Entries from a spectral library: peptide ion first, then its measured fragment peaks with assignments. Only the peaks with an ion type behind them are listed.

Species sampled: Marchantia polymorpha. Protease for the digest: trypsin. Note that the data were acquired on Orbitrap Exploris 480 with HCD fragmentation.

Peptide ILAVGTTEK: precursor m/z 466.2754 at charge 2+
129.102 14 y1-H2O
130.086 7 y1-NH3
147.112 14 y1
199.180 79 a2
227.175 34 b2
228.134 34 internal AVG
258.144 7 y2-H2O
276.155 8 y2
298.212 8 b3
377.202 16 y3
517.261 6 y5-H2O
535.271 34 y5
634.340 29 y6
687.360 10 y7-H2O
705.377 100 y7
818.460 30 y8
Est. probability: 0.99